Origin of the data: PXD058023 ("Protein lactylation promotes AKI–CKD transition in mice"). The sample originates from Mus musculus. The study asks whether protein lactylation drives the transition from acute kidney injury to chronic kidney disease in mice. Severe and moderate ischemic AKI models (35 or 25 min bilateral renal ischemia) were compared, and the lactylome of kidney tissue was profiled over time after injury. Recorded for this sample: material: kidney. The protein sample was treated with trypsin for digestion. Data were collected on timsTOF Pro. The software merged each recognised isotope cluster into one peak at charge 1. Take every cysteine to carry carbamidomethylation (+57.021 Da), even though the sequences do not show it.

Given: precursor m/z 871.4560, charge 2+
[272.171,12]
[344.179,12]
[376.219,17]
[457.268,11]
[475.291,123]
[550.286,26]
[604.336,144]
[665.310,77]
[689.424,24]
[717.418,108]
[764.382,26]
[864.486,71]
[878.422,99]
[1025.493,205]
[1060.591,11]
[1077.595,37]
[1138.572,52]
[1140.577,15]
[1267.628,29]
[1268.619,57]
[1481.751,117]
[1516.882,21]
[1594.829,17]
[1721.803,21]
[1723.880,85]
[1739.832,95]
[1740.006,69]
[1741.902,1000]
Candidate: FLK[hydroxyisobutyryl]EIFNVDSSQTK
Probability: 0.90
Modifications: hydroxyisobutyrylation on K3; Calculated mass: 1740.8934 Da; Error: +2.3 ppm; Intensity explained: 85%; Backbone bonds with an ion: 10 of 13; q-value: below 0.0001; Protein match: Unconventional myosin-VIIb (Myo7b, Q99MZ6); Residues: 588-601; Order not fixed by the main ion series: Q12-K14
Marked peaks: 376.219 = y3 +QTK, 550.286 = y5 +SS, 665.310 = y6 +D, 764.382 = y7 +V, 878.422 = y8 +N, 1025.493 = y9 +F, 1138.572 = y10 +I, 1267.628 = y11 +E, 1481.751 = y12 +K[hydroxyisobutyryl], 1594.829 = y13 +L, 475.291 = b3 +FLK[hydroxyisobutyryl], 604.336 = b4 +E, 717.418 = b5 +I, 864.486 = b6 +F, 1077.595 = b8 +NV, 689.424 = a5, 1741.902 = p, 344.179 = int(K[hydroxyisobutyryl]E), 457.268 = int(LK[hydroxyisobutyryl]E)